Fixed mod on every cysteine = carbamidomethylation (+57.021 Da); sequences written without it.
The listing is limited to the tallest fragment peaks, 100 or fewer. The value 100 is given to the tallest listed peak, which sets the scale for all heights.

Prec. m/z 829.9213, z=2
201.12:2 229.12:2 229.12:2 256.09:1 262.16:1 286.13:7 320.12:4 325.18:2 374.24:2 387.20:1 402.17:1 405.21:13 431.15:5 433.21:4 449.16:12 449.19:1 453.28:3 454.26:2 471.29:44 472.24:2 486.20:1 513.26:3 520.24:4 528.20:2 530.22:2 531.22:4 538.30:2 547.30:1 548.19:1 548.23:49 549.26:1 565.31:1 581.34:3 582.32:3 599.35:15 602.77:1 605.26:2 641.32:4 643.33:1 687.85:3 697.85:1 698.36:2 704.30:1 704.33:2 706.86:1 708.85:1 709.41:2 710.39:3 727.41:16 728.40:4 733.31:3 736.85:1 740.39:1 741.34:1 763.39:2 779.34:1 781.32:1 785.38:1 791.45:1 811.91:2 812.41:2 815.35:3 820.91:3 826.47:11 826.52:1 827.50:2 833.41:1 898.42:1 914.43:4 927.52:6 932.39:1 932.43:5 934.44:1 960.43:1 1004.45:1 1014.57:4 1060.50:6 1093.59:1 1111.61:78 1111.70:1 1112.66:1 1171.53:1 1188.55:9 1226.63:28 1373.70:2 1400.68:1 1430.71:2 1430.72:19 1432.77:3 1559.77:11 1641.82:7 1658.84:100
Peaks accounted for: 374.24 is y3 +INK; 471.29 is y4 +P; 599.35 is y5 +Q; 727.41 is y6 +Q; 826.47 is y7 +V; 927.52 is y8 +T; 1014.57 is y9 +S; 1111.61 is y10 +P; 1226.63 is y11 +D; 1373.70 is y12 +F; 1430.72 is y13 +G; 1559.77 is y14 +E; 229.12 is b2 +VE; 286.13 is b3 +G; 433.21 is b4 +F; 548.23 is b5 +D; 932.43 is b9; 1060.50 is b10 +Q; 1188.55 is b11 +Q; 453.28 is y4-H2O; 454.26 is y4-NH3; 582.32 is y5-NH3; 710.39 is y6-NH3; 1093.59 is y10-H2O; 547.30 is y10-H2O++; 706.86 is y13-H2O++; 530.22 is b5-H2O; 815.35 is b8-H2O; 914.43 is b9-H2O; 1171.53 is b11-NH3; 201.12 is a2; 405.21 is a4; 520.24 is a5; 820.91 is p-H2O++; 1658.84 is p; 320.12 is GFD internal; 449.16 is EGFD internal; 513.26 is PSTVQ internal; 641.32 is PSTVQQ internal
Possible peptides: {"VEGFDPSTVQQPINK": 0.99}
Modified residues: none
Formula: C73H115N19O25
Calculated monoisotopic mass: 1657.8312 Da
Error: -1.9 ppm
Backbone bonds with an ion: 12 of 14
Source protein: Valine--tRNA ligase (valS, Q9A8N3)
Taxon: Caulobacter vibrioides
Order not fixed by the main ion series: I13-K15

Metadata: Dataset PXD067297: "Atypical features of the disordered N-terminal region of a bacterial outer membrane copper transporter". The sample derives from Caulobacter vibrioides NA1000. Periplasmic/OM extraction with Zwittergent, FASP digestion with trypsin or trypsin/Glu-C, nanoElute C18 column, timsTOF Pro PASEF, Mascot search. Experimental condition: strain: NA1000; medium: PYE. Protease: trypsin. Source instrument: timsTOF Pro.